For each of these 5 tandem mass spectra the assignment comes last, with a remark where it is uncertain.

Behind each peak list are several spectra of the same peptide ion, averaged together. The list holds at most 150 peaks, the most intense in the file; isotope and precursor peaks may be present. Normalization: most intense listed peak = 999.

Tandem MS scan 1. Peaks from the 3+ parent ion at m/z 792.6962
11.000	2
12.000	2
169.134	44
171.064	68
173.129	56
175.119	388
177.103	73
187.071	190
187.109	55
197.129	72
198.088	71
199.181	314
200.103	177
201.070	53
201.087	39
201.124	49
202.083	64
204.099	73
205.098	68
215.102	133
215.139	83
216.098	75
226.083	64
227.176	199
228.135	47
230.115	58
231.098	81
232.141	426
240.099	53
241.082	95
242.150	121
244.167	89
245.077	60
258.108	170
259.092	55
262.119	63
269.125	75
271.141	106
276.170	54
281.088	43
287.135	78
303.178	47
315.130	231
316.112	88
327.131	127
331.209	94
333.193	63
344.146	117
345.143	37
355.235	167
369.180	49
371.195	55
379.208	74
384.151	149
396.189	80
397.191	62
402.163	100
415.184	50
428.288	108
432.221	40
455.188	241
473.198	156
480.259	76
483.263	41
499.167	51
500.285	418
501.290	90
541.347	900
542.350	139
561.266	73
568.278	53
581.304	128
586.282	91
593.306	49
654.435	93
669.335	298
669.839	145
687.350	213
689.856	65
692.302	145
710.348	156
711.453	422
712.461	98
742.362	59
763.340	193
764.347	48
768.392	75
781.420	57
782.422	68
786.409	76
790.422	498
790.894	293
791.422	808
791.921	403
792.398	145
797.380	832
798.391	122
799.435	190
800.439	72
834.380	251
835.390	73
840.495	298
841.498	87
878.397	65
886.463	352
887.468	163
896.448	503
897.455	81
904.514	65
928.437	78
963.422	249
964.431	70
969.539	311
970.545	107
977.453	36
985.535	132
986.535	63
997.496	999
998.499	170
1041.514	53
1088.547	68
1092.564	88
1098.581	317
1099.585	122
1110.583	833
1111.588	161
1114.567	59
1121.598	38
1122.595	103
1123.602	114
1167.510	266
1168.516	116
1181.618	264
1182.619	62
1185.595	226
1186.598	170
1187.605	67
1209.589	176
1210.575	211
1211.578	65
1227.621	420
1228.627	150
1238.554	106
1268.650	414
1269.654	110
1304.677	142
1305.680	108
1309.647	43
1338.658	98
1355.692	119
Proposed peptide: SNQNTC(cam)INQMPCVSLGEPVER
Chance of being right: 0.90
Peaks accounted for: y(1)+ at 175.12, y(4)+ at 500.29, y(7)+ at 799.44, y(8)+ at 886.46, y(9)+ at 985.54, y(10)+ at 1088.55, y(11)+ at 1185.60, y(11)++ at 593.31, b(2)+ at 202.08, y(2)-NH3+ at 287.14, y(4)-NH3+ at 483.26, y(7)-H2O+ at 781.42, y(4)+ 13C at 501.29, y(7)+ 13C at 800.44, y(8)+ 13C at 887.47, y(9)+ 13C at 986.54, y(11)+ 13C at 1186.60, y(11)+ 13C2 at 1187.61

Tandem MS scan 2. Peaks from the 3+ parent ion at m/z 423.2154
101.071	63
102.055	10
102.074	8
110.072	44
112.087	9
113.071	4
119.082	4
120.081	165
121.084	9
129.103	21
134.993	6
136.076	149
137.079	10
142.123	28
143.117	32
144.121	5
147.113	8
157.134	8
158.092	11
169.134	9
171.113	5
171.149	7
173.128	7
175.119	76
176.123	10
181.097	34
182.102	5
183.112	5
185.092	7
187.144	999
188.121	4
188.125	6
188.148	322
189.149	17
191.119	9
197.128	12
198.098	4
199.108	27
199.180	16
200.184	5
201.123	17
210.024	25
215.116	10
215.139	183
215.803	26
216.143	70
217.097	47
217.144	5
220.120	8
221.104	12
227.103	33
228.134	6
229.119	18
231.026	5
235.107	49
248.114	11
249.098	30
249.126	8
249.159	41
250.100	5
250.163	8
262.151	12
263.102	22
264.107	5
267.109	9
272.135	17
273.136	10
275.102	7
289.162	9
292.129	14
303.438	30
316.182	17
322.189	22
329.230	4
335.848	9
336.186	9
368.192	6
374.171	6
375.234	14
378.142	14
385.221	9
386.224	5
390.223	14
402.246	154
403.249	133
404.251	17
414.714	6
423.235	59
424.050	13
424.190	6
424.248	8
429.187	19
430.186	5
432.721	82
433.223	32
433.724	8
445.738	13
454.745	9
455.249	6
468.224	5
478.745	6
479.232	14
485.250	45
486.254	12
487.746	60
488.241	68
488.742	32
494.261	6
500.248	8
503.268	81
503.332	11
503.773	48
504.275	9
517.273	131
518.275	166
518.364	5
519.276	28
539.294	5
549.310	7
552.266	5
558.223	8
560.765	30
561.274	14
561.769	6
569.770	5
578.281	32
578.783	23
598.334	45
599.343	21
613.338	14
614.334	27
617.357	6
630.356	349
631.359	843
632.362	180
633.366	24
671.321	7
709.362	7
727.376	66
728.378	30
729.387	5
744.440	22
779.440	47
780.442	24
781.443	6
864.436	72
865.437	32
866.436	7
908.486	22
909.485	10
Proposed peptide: FDPEFEKISR
Chance of being right: 0.90
Peaks accounted for: y(1)+ at 175.12, y(2)+ at 262.15, y(3)+ at 375.23, y(3)++ at 188.12, y(4)+ at 503.33, y(6)+ at 779.44, y(6)++ at 390.22, y(7)+ at 908.49, y(7)++ at 454.75, y(8)++ at 503.27, y(8)+++ at 335.85, b(2)+ at 263.10, y(1)-NH3+ at 158.09, y(7)-H2O++ at 445.74, y(8)-H2O++ at 494.26, y(9)-NH3++ at 552.27, a(2)+ at 235.11, E immonium at 102.06, R-NH3 immonium at 112.09, F immonium at 120.08, F immonium 13C at 121.08, y(1)+ 13C at 176.12, b(2)+ 13C at 264.11, y(8)+++ 13C at 336.19, y(7)++ 13C at 455.25, y(8)++ 13C at 503.77, y(8)++ 13C2 at 504.28, y(6)+ 13C at 780.44, y(6)+ 13C2 at 781.44, y(7)+ 13C at 909.49

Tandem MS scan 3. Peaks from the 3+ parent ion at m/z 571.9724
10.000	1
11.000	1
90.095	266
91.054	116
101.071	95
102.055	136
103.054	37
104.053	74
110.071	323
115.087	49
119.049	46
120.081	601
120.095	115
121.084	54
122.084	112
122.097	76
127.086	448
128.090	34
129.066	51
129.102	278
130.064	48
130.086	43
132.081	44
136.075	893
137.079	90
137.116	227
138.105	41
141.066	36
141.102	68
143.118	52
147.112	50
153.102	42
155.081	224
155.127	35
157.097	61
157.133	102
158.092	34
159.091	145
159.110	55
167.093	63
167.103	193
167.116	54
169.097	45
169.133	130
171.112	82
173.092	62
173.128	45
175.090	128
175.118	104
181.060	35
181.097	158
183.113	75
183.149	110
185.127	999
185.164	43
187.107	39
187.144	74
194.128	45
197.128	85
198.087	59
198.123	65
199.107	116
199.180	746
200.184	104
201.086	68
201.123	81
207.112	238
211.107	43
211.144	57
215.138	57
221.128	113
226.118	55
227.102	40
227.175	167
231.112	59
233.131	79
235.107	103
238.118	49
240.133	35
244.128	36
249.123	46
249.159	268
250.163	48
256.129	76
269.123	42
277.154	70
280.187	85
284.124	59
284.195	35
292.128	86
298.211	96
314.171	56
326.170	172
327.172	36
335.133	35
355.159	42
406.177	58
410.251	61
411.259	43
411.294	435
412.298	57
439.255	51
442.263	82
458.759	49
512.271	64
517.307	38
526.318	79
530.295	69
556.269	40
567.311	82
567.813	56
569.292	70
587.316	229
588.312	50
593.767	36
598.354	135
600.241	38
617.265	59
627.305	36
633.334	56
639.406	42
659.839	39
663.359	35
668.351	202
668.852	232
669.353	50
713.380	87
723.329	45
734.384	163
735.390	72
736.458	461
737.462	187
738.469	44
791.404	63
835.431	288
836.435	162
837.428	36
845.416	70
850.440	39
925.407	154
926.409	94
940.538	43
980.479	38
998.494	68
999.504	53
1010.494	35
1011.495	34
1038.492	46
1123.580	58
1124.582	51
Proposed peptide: LIAMAENM(cam)PIDILR(cam)
Chance of being right: 0.35
Other candidates: LIAM(cam)AENMPIDILR(cam) (prob. 0.20); anything else (prob. 0.45)
The doubt is over which residue is modified.
Peaks accounted for (first sequence): b(2)+ at 227.18, b(3)+ at 298.21, b(9)-H2O+ at 1010.49, b(10)-H2O+ at 1123.58, a(2)+ at 199.18, E immonium at 102.06, M immonium at 104.05, a(2)+ 13C at 200.18, b(9)-H2O+ 13C at 1011.50, b(10)-H2O+ 13C at 1124.58

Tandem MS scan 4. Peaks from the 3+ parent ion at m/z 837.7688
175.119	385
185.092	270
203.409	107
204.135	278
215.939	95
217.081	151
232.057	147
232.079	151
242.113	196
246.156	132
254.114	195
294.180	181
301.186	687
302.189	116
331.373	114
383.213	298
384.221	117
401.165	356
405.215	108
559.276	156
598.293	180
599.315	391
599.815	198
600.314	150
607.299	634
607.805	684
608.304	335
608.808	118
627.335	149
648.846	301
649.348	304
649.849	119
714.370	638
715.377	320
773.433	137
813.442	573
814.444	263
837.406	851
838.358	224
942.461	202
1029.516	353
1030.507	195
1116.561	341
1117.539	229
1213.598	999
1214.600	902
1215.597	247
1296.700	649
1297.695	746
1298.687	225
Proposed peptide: GMSRAQVAQIAGKPSSEVSMIHAR
Chance of being right: 0.90
Peaks accounted for: y(1)+ at 175.12, y(2)+ at 246.16, y(3)+ at 383.21, y(5)+ at 627.34, y(6)+ at 714.37, y(7)+ at 813.44, y(9)+ at 1029.52, y(10)+ at 1116.56, y(11)+ at 1213.60, y(11)++ at 607.30, y(11)-H2O++ at 598.29, internal PS at 185.09, internal SE at 217.08, internal AQIA at 384.22, internal PSSE at 401.17, y(11)++ 13C at 607.81, y(11)++ 13C2 at 608.30, y(11)++ 13C3 at 608.81, y(6)+ 13C at 715.38, y(7)+ 13C at 814.44, y(9)+ 13C at 1030.51, y(11)+ 13C at 1214.60, y(11)+ 13C2 at 1215.60

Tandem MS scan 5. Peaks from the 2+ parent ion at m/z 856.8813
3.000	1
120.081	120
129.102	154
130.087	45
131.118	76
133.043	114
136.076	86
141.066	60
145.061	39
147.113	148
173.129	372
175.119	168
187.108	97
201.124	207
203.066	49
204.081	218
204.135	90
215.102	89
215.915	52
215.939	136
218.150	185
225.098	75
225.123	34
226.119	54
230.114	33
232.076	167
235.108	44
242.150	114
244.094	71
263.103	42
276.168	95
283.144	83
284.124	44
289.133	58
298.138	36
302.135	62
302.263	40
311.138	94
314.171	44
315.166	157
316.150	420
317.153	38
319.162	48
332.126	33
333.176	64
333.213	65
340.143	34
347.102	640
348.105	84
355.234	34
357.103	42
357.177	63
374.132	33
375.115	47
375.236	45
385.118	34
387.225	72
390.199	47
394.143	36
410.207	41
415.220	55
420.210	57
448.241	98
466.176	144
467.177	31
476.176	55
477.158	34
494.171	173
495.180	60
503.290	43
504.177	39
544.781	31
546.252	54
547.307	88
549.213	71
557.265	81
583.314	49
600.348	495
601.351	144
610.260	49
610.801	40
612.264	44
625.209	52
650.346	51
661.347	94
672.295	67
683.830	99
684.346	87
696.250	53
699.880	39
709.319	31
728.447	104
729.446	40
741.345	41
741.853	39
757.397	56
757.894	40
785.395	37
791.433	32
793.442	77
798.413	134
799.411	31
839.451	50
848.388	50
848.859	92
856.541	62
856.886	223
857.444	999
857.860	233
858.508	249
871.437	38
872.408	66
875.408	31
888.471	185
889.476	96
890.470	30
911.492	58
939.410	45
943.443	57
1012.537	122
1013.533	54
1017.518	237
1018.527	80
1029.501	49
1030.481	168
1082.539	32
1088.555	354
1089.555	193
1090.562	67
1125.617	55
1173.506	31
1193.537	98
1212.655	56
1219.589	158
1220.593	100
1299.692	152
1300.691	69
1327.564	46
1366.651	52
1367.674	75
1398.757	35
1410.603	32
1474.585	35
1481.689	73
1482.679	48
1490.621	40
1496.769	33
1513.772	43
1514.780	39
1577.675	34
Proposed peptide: C(cam)ADFMAEC(cam)KPQVTR
Chance of being right: 0.99
Peaks accounted for: y(1)+ at 175.12, y(2)+ at 276.17, y(3)+ at 375.24, y(4)+ at 503.29, y(5)+ at 600.35, y(6)+ at 728.45, y(7)+ at 888.47, y(8)+ at 1017.52, y(9)+ at 1088.56, y(9)++ at 544.78, y(10)+ at 1219.59, y(11)+ at 1366.65, y(11)++ at 683.83, y(12)+ at 1481.69, y(12)++ at 741.35, b(2)+ at 232.08, b(3)+ at 347.10, b(4)+ at 494.17, b(5)+ at 625.21, b(6)+ at 696.25, y(5)-NH3+ at 583.31, y(7)-NH3+ at 871.44, a(1)+ at 133.04, a(2)+ at 204.08, a(4)+ at 466.18, parent++ at 856.89, internal MAE at 332.13, internal DFM at 394.14, F immonium at 120.08, b(3)+ 13C at 348.11, a(4)+ 13C at 467.18, b(4)+ 13C at 495.18, y(5)+ 13C at 601.35, y(6)+ 13C at 729.45, y(12)++ 13C at 741.85, y(7)+ 13C at 889.48, y(7)+ 13C2 at 890.47, y(8)+ 13C at 1018.53, y(9)+ 13C at 1089.56, y(9)+ 13C2 at 1090.56, y(10)+ 13C at 1220.59, y(11)+ 13C at 1367.67, y(12)+ 13C at 1482.68

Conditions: The sample was sourced from Escherichia coli. How were the ions fragmented? By HCD.